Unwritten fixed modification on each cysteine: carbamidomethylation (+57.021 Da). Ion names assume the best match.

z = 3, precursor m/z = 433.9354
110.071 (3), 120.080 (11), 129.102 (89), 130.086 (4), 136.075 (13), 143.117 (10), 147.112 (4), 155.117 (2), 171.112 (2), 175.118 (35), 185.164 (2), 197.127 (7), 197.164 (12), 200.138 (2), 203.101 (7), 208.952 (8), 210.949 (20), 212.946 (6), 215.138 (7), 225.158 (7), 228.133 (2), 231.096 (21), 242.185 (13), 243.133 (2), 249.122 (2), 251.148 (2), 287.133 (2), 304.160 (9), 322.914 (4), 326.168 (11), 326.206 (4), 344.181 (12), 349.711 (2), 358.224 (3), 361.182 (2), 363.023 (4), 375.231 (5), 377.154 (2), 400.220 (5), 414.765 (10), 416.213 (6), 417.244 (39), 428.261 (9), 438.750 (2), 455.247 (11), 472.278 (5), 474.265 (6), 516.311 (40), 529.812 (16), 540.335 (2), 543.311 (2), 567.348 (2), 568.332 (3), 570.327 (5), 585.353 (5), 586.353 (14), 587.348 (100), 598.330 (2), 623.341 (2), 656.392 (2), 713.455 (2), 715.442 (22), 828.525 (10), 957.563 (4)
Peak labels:
175.118 y1 +R
304.160 y2 +E
417.244 y3 +L
516.311 y4 +V
587.348 y5 +A
715.442 y6 +K
358.224 y6^2
828.525 y7 +L
414.765 y7^2
957.563 y8 +E
529.812 y9^2 +T
586.353 y10^2 +L
242.185 b2 +KL
472.278 b4 +TE
585.353 b5 +L
713.455 b6 +K
287.133 y2-NH3
400.220 y3-NH3
570.327 y5-NH3
349.711 y6-NH3^2
225.158 b2-NH3
326.206 b3-NH3
455.247 b4-NH3
567.348 b5-H2O
568.332 b5-NH3
428.261 precursor-NH3^3
143.117 internal AV-CO
171.112 internal AV
197.127 internal LT-H2O
200.138 internal KA
203.101 internal TE-CO
215.138 internal LT
231.096 internal TE
243.133 internal EL
326.168 internal LTE-H2O
344.181 internal LTE
Matches:
  KLTELKAVLER: 0.99
Formula: C58H106N16O17 | Precursor mass error: -6.0 ppm | Matched intensity: 67% | Bonds covered: 10 of 10 | Source protein: Inositol hexakisphosphate kinase 2 (IP6K2, Q9UHH9) | Species: Homo sapiens | Residues whose order the peaks leave open: none

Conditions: Taxonomy: Homo sapiens. Proteins were proteolysed with trypsin. Spectra were acquired by HCD fragmentation.